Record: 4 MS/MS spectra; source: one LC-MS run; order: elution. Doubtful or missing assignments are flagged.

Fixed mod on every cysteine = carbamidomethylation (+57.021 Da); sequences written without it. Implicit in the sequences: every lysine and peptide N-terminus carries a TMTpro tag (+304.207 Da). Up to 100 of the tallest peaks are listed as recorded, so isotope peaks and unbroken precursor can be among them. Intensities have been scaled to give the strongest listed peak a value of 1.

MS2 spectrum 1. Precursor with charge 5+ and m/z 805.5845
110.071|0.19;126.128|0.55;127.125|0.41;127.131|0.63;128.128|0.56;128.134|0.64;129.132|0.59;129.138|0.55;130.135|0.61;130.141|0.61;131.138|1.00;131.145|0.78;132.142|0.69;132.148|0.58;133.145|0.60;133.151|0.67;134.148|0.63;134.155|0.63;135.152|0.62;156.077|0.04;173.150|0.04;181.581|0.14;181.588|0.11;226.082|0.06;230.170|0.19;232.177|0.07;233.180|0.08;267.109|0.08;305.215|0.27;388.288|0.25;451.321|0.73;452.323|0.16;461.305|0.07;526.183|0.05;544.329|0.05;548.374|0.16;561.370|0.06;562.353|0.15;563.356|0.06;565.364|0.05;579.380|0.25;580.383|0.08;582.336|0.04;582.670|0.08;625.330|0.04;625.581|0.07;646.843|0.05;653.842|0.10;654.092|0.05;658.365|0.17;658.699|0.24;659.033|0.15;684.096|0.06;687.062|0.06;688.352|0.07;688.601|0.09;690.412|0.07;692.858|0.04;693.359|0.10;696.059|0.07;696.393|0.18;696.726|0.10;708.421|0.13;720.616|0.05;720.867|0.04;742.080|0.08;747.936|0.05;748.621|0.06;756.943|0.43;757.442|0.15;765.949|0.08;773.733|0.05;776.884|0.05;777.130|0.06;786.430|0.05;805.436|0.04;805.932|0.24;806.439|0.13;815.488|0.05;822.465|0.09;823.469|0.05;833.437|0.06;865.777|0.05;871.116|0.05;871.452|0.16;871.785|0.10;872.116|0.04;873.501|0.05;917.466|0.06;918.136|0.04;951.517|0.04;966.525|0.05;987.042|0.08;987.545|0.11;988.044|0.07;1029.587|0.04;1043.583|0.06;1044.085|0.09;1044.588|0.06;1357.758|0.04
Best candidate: TKKEDDDNNIHCNNS(+79.97)S(+79.97)QENEQK [0.99]
Chemical formula: C134[13C]28H265N39[15N]8O64P2S
Source protein: Splicing factor 1 (PF3D7_1321700, Q8IE99)
Species: Plasmodium falciparum
Fragment matches: y1+ (451.321), y2+ (579.380), y3+ (708.421), y4+ (822.465), y5+ (951.517), b6++ (815.488), b7+++ (582.336), b9++ (987.042), b9+++ (658.365), b10++ (1043.583), b10+++ (696.059), b14+++ (871.116), y2-H2O+ (561.370), y2-NH3+ (562.353), y3-H2O+ (690.412), internal HCNN (526.183), immonium H (110.071), cleaved tag (305.215), tag reporter (126.128), tag reporter (127.125), tag reporter (127.131), tag reporter (128.128), tag reporter (128.134), tag reporter (129.132), tag reporter (129.138), tag reporter (130.135), tag reporter (130.141), tag reporter (131.138), tag reporter (131.145), tag reporter (132.142), tag reporter (132.148), tag reporter (133.145), tag reporter (133.151), tag reporter (134.148), tag reporter (134.155), tag reporter (135.152), y1+ isotope (452.323), y2-NH3+ isotope (563.356), y2+ isotope (580.383), b7+++ isotope (582.670), b9+++ isotope (658.699), b9+++ 2nd isotope (659.033), b10+++ isotope (696.393), b10+++ 2nd isotope (696.726), y4+ isotope (823.469), b14+++ isotope (871.452), b14+++ 2nd isotope (871.785), b14+++ 3rd isotope (872.116), b9++ isotope (987.545), b9++ 2nd isotope (988.044), b10++ isotope (1044.085), b10++ 2nd isotope (1044.588)

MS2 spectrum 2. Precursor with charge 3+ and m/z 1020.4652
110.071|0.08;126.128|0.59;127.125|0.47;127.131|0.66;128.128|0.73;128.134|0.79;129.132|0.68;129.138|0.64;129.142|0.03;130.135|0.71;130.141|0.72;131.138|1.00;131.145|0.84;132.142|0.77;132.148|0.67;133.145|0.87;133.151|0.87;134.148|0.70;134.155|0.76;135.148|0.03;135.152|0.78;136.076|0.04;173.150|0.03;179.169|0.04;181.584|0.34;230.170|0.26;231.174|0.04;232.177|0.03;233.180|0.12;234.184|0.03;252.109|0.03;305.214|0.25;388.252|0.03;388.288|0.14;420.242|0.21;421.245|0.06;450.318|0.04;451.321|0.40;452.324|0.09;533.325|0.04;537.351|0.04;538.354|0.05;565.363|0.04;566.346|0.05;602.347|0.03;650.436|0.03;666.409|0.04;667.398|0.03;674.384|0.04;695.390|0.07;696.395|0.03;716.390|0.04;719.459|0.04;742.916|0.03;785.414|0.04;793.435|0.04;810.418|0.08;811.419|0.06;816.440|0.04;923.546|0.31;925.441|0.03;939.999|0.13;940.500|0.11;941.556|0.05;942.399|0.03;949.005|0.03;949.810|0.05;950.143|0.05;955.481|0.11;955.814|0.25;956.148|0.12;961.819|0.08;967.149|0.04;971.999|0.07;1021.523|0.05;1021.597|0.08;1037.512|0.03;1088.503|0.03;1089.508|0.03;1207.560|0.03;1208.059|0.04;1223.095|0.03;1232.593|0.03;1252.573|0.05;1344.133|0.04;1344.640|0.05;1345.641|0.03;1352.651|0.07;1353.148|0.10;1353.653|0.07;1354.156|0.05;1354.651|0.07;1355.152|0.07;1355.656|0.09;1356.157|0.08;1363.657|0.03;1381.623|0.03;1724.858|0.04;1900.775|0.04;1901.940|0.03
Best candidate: DIS(+79.97)NS(+79.97)KEHEYYDDEDK [0.90]
Chemical formula: C107[13C]21H196N24[15N]6O51P2
Source protein: Pre-mRNA-processing factor 40, putative (PF3D7_1316500, A0A5K1K8A8)
Species: Plasmodium falciparum
Fragment matches: y1+ (451.321), y2+ (566.346), y3+ (695.390), y4+ (810.418), y5+ (925.441), y6+ (1088.503), b1+ (420.242), b2+ (533.325), b3-H3PO4+ (602.347), b4-H3PO4+ (716.390), immonium H (110.071), immonium Y (136.076), cleaved tag (305.214), tag reporter (126.128), tag reporter (127.125), tag reporter (127.131), tag reporter (128.128), tag reporter (128.134), tag reporter (129.132), tag reporter (129.138), tag reporter (129.142), tag reporter (130.135), tag reporter (130.141), tag reporter (131.138), tag reporter (131.145), tag reporter (132.142), tag reporter (132.148), tag reporter (133.145), tag reporter (133.151), tag reporter (134.148), tag reporter (134.155), tag reporter (135.148), tag reporter (135.152), b1+ isotope (421.245), y1+ isotope (452.324), y3+ isotope (696.395), y4+ isotope (811.419), y6+ isotope (1089.508)

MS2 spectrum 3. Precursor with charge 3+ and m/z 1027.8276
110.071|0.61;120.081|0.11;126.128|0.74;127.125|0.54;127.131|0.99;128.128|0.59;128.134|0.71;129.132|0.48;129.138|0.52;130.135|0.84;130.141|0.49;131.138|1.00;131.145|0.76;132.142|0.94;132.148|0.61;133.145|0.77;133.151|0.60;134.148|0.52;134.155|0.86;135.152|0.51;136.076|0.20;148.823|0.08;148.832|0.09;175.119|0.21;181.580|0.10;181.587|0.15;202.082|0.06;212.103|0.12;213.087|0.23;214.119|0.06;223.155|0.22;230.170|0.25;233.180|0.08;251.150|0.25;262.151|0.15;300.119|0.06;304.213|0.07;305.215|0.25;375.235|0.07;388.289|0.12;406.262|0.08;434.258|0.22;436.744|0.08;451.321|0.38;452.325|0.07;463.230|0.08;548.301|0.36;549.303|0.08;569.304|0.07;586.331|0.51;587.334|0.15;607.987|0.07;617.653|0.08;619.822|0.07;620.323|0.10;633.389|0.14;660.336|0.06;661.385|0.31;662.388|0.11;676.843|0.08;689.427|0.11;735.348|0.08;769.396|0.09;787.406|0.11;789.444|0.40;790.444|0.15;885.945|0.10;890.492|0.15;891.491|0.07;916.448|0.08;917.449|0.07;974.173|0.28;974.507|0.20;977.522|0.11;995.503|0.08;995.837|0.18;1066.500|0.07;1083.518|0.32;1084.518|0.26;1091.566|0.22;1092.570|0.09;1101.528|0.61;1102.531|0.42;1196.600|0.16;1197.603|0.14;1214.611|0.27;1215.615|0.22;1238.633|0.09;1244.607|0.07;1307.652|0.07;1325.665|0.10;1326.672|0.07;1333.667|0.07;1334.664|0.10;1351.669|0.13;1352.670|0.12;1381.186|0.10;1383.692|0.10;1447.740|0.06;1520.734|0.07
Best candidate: ENLQTSNFS(+79.97)PDIHIGQENSPNISR [0.99]
Chemical formula: C121[13C]7H203N36[15N]2O48P
Source protein: F-box domain-containing protein (PF3D7_0614700, C6KSY8)
Species: Plasmodium falciparum
Fragment matches: y1+ (175.119), y2+ (262.151), y3+ (375.235), y5+ (586.331), y7+ (787.406), y8+ (916.448), y10+ (1101.528), y11+ (1214.611), y12+ (1351.669), b1+ (434.258), b2+ (548.301), b3+ (661.385), b4+ (789.444), b5+ (890.492), b6+ (977.522), b7+ (1091.566), b8+ (1238.633), b16++ (1083.518), y5-NH3+ (569.304), y7-H2O+ (769.396), y11-H2O+ (1196.600), y12-H2O+ (1333.667), y13-NH3+ (1447.740), b9-H3PO4+ (1307.652), a1+ (406.262), a3+ (633.389), internal SN (202.082), internal PN (212.103), internal PD (213.087), internal IH-CO (223.155), internal IH (251.150), internal PDIH (463.230), immonium H (110.071), immonium F (120.081), cleaved tag (305.215), tag reporter (126.128), tag reporter (127.125), tag reporter (127.131), tag reporter (128.128), tag reporter (128.134), tag reporter (129.132), tag reporter (129.138), tag reporter (130.135), tag reporter (130.141), tag reporter (131.138), tag reporter (131.145), tag reporter (132.142), tag reporter (132.148), tag reporter (133.145), tag reporter (133.151), tag reporter (134.148), tag reporter (134.155), tag reporter (135.152), b2+ isotope (549.303), y5+ isotope (587.334), b3+ isotope (662.388), b4+ isotope (790.444), b5+ isotope (891.491), y8+ isotope (917.449), b7+ isotope (1092.570), y10+ isotope (1102.531), y11-H2O+ isotope (1197.603), y11+ isotope (1215.615), y12-H2O+ isotope (1334.664), y12+ isotope (1352.670)

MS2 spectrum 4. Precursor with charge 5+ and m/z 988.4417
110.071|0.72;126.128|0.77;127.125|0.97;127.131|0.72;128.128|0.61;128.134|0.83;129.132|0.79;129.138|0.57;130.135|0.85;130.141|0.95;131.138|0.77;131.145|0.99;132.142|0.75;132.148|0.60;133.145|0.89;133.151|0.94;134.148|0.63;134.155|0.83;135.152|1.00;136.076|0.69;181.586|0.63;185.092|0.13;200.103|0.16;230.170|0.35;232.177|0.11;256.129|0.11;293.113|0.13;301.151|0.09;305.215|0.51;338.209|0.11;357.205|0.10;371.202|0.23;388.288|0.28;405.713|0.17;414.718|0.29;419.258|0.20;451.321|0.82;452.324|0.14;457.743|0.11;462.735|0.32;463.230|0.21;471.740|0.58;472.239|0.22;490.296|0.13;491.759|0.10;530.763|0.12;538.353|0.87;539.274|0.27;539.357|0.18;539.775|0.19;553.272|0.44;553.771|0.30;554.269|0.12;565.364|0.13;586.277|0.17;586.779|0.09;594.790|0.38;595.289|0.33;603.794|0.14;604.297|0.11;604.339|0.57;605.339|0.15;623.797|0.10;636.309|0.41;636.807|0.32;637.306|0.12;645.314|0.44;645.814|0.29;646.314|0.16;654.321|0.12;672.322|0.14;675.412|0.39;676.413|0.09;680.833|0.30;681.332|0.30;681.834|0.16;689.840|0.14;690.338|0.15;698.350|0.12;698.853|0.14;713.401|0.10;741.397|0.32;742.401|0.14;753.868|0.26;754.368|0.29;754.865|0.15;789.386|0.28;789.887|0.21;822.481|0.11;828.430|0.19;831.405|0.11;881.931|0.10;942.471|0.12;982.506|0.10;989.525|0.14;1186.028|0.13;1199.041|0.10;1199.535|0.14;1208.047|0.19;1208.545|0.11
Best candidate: NANHSNYTTAQATTNGYEAIGENTFEHGTS(+79.97)FENCFHSK [0.45]; NANHSNYTTAQATTNGYEAIGENTFEHGT(+79.97)SFENCFHSK [0.25]; NANHSNYTTAQATTNGY(+79.97)EAIGENTFEHGTSFENCFHSK [0.10]; NANHSNYTTAQATT(+79.97)NGYEAIGENTFEHGTSFENCFHSK [0.05]
The doubt is over which residue is modified.
Source protein: P-type Ca(2+) transporter (PF3D7_0106300, Q76NN8)
Species: Plasmodium falciparum
Fragment matches (best match): y1+ (451.321), y2+ (538.353), y3+ (675.412), y3++ (338.209), y4+ (822.481), y5+ (982.506), y5++ (491.759), b1+ (419.258), b2+ (490.296), b3+ (604.339), b4+ (741.397), b4++ (371.202), b5+ (828.430), b5++ (414.718), b6+ (942.471), b6++ (471.740), b7++ (553.272), b8++ (603.794), b9++ (654.321), b10++ (689.840), b11++ (753.868), b12++ (789.386), b5-H2O++ (405.713), b6-H2O++ (462.735), b6-NH3++ (463.230), b8-H2O++ (594.790), b9-H2O++ (645.314), b10-H2O++ (680.833), b13-NH3++ (831.405), a4+ (713.401), internal AQ (200.103), internal YE (293.113), internal TAQ (301.151), immonium H (110.071), immonium Y (136.076), cleaved tag (305.215), tag reporter (126.128), tag reporter (127.125), tag reporter (127.131), tag reporter (128.128), tag reporter (128.134), tag reporter (129.132), tag reporter (129.138), tag reporter (130.135), tag reporter (130.141), tag reporter (131.138), tag reporter (131.145), tag reporter (132.142), tag reporter (132.148), tag reporter (133.145), tag reporter (133.151), tag reporter (134.148), tag reporter (134.155), tag reporter (135.152), y1+ isotope (452.324), b6++ isotope (472.239), y2+ isotope (539.357), b7++ isotope (553.771), b7++ 2nd isotope (554.269), b8-H2O++ isotope (595.289), b8++ isotope (604.297), b3+ isotope (605.339), b9-H2O++ isotope (645.814), b9-H2O++ 2nd isotope (646.314), y3+ isotope (676.413), b10-H2O++ isotope (681.332), b10-H2O++ 2nd isotope (681.834), b10++ isotope (690.338), b4+ isotope (742.401), b11++ isotope (754.368), b11++ 2nd isotope (754.865), b12++ isotope (789.887)

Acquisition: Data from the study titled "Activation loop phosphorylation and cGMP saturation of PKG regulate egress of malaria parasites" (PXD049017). The sample comes from Plasmodium falciparum 3D7. The study examines how stimulation loop phosphorylation (T695) and cGMP binding regulate the Plasmodium falciparum cGMP-dependent protein kinase PKG during egress. Schizonts from a PKG-GFP control line and rapamycin-treated T695A and T695E mutant lines were synchronised with compound 2, released for 15 minutes, and profiled by TMTpro 18-plex phosphoproteomics. All conditions are mixed in each run. Sample details: strain: 3D7; material: schizonts; treatment: compound 2 for 2 h then washout for 15 min; extract: phosphopeptides (SMOAC TiO2 and Fe-NTA), high pH reversed-phase fraction; tmt mix: PKG-GFP control, pkg T695A and pkg T695E lines (rapamycin treated), 3 biological x 2 technical replicates; fraction: 4. Proteolysis: trypsin. Run on Orbitrap Eclipse, fragmented with HCD.